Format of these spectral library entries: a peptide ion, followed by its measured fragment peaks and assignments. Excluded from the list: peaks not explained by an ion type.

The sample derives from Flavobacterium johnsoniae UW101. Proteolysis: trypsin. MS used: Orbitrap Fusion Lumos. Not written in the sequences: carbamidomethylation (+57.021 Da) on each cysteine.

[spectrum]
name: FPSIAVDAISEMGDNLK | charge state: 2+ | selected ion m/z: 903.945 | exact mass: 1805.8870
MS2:
147.112	14.40 y1
157.096	11.81 int PS-CO
167.081	31.47 int PS-H2O
173.127	18.23 int SI-CO
185.091	54.05 int PS
201.122	15.60 int SI
217.081	11.98 int SE
217.132	48.71 a2
245.127	58.06 b2
260.195	14.54 y2
272.159	19.79 int SIA
280.164	49.80 int PSI-H2O
286.138	24.65 int AVD
287.097	10.74 int GDN
298.175	52.05 int PSI
300.154	10.03 int DAI
314.149	80.08 b3-H2O
332.159	76.51 b3
357.175	21.59 int AVDA
357.211	13.85 y3-NH3
369.211	65.82 int PSIA
374.238	47.46 y3
417.248	33.50 a4
418.137	11.85 int MGDN
427.232	18.63 b4-H2O
445.243	12.22 b4
468.279	11.69 int PSIAV
488.285	20.64 a5
489.264	13.49 y4
498.269	9.44 b5-H2O
516.279	16.86 b5
529.260	10.55 y5-NH3
546.285	56.54 y5
583.306	9.99 int PSIAVD
660.298	13.51 y6-NH3
677.325	57.08 y6
806.367	27.00 y7
876.375	10.05 y8-NH3
893.398	100.00 y8
1006.481	31.91 y9
1077.517	51.07 y10
1175.528	8.45 y11-NH3
1192.544	66.75 y11
1291.610	43.68 y12
1362.647	57.52 y13
1475.725	9.06 y14
1562.760	19.57 y15
ID confidence: 99%

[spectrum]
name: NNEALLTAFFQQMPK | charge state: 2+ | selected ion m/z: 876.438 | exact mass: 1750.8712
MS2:
147.112	14.22 y1
212.065	42.31 b2-NH3
226.154	14.62 y2-H2O
229.092	100.00 b2
244.092	23.84 int NE
244.164	73.58 y2
257.123	19.36 int QQ
276.133	26.68 int FQ
297.118	11.60 int NEA-H2O
315.129	20.80 int NEA
320.159	15.95 int TAF
341.108	52.29 b3-NH3
358.134	92.48 b3
375.204	21.98 y3
404.191	30.49 int FQQ
412.145	70.41 b4-NH3
423.201	13.33 int FFQ
429.171	60.84 b4
485.252	11.24 y4-H2O
486.235	10.46 y4-NH3
503.262	19.36 y4
525.228	15.50 b5-NH3
542.254	16.22 b5
551.259	15.67 int FFQQ
614.297	12.47 y5-NH3
631.319	17.18 y5
778.387	24.56 y6
925.456	31.67 y7
996.489	25.39 y8
1097.537	52.49 y9
1193.602	7.10 y10-NH3
1210.623	38.89 y10
1323.706	18.75 y11
1394.741	7.64 y12
1395.746	9.08 y12 isotope
ID confidence: 99%

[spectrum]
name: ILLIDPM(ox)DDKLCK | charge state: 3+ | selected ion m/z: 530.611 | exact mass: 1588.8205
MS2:
147.112	16.48 y1
199.179	100.00 a2
201.122	5.15 int ID-CO
227.174	44.17 b2
229.118	4.58 int ID
307.142	8.34 y2
342.200	8.25 int LID
420.228	5.27 y3
479.734	21.72 y8-CH4SO++
511.734	77.83 y8++
537.247	8.23 y9-CH4SO++
548.321	9.06 y4
569.248	12.01 y9++
625.791	6.27 y10++
778.370	12.94 y6
958.463	15.93 y8-CH4SO
1022.458	26.76 y8
1137.484	8.95 y9
ID confidence: 99%

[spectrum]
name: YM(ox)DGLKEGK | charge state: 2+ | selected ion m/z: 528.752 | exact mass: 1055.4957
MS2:
129.101	49.07 y1-H2O
130.085	13.56 y1-NH3
136.075	100.00 immonium Y
147.112	19.35 y1
204.133	51.12 y2
247.107	13.35 b2-CH4SO
461.270	14.15 y4
496.752	21.19 parent-CH4SO++
631.369	24.60 y6
728.392	17.27 y7-H2O
746.398	75.29 y7
829.433	11.88 y8-CH4SO
893.440	16.37 y8
ID confidence: 99%